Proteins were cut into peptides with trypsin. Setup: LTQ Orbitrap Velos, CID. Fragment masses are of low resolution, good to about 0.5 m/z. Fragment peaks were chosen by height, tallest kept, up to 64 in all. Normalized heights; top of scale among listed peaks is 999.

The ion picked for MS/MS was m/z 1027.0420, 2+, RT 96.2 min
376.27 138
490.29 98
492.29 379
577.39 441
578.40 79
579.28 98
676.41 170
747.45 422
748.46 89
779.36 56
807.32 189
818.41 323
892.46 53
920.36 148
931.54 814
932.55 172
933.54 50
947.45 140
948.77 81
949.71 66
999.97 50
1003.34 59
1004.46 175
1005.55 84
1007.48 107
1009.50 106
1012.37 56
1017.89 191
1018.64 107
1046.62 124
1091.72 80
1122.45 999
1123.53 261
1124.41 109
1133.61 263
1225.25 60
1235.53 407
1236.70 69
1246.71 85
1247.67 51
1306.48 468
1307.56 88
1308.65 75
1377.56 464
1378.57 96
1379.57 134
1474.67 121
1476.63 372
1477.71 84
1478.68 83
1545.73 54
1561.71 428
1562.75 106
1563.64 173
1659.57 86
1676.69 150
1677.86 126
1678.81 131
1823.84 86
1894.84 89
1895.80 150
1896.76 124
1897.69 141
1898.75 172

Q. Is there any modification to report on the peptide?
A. Yes - a TMT 6/10/11-plex tag on the N-terminus, N-ethylmaleimide on C4 and a TMT 6/10/11-plex tag on K14.

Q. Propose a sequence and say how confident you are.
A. {"(+229.16)-FDSC(+125.05)LSDLAAVSNK(+229.16)": "very strong, 99%"}

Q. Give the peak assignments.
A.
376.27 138 y1
490.29 98 y2
492.29 379 b2
577.39 441 y3
578.40 79 y3 isotope
579.28 98 b3
676.41 170 y4
747.45 422 y5
748.46 89 y5 isotope
779.36 56 a4
807.32 189 b4
818.41 323 y6
892.46 53 a5
920.36 148 b5
931.54 814 y7
932.55 172 y7 isotope
933.54 50 unassigned
947.45 140 unassigned
948.77 81 unassigned
949.71 66 unassigned
999.97 50 unassigned
1003.34 59 unassigned
1004.46 175 unassigned
1005.55 84 unassigned
1007.48 107 b6
1009.50 106 unassigned
1012.37 56 unassigned
1017.89 191 parent-H2O++
1018.64 107 unassigned
1046.62 124 y8
1091.72 80 unassigned
1122.45 999 b7
1123.53 261 b7 isotope
1124.41 109 unassigned
1133.61 263 y9
1225.25 60 unassigned
1235.53 407 b8
1236.70 69 b8 isotope
1246.71 85 y10
1247.67 51 y10 isotope
1306.48 468 b9
1307.56 88 b9 isotope
1308.65 75 unassigned
1377.56 464 b10
1378.57 96 b10 isotope
1379.57 134 unassigned
1474.67 121 y11
1476.63 372 b11
1477.71 84 b11 isotope
1478.68 83 unassigned
1545.73 54 b12-H2O
1561.71 428 y12
1562.75 106 y12 isotope
1563.64 173 b12
1659.57 86 unassigned
1676.69 150 y13
1677.86 126 y13 isotope
1678.81 131 unassigned
1823.84 86 unassigned
1894.84 89 unassigned
1895.80 150 unassigned
1896.76 124 unassigned
1897.69 141 unassigned
1898.75 172 unassigned